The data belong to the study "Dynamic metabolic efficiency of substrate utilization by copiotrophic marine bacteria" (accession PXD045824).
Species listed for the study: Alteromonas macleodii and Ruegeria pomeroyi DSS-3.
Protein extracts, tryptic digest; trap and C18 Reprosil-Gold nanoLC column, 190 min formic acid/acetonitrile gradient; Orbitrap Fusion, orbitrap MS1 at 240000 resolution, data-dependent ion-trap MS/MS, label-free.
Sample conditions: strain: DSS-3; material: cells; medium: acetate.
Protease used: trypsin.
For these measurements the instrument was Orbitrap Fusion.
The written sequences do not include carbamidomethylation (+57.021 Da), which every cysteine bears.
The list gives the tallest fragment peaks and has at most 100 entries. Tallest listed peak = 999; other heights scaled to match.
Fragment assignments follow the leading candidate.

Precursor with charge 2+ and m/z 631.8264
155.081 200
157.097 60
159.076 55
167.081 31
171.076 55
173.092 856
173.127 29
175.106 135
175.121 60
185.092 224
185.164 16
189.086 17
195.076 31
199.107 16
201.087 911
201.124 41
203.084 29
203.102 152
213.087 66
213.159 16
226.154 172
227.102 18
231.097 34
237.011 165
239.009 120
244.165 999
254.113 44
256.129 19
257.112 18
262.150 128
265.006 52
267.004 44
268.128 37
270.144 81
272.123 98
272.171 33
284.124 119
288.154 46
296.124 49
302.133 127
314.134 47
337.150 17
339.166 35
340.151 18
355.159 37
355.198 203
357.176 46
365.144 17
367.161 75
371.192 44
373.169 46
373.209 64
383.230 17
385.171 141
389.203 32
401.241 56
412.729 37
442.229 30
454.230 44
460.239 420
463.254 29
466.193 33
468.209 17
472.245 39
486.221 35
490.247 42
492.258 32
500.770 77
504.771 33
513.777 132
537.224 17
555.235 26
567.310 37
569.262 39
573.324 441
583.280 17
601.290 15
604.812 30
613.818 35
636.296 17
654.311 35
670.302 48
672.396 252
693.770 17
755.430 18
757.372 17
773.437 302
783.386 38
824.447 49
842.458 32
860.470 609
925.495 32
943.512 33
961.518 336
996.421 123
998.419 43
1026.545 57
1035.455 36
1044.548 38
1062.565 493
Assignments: 244.17 y2, 373.21 y3, 460.24 y4, 573.32 y5, 672.40 y6, 773.44 y7, 860.47 y8, 961.52 y9, 1062.57 y10, 201.09 b2, 302.13 b3, 226.15 y2-H2O, 355.20 y3-H2O, 442.23 y4-H2O, 755.43 y7-H2O, 842.46 y8-H2O, 943.51 y9-H2O, 1044.55 y10-H2O, 284.12 b3-H2O, 385.17 b4-H2O, 173.09 a2, 171.08 internal-TS-H2O, 173.13 internal-TV-CO, 175.11 internal-TT-CO, 185.09 internal-TT-H2O, 185.16 internal-VI-CO, 189.09 internal-TS, 199.11 internal-EP-CO, 201.12 internal-TV, 203.10 internal-TT, 213.09 internal-ET-H2O, 213.16 internal-VI, 227.10 internal-EP, 231.10 internal-ET, 270.14 internal-STV-H2O, 288.15 internal-STV, 296.12 internal-SEP-H2O, 314.13 internal-SEP, 389.20 internal-TSTV, 401.24 internal-STVI
Call: AETTSTVISEPK [99%]
Theoretical neutral mass: 1261.6402 Da
Backbone bonds with an ion: 9 of 11
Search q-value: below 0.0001
Organism: Ruegeria pomeroyi
Order not fixed by the main ion series: A1-E2, P11-K12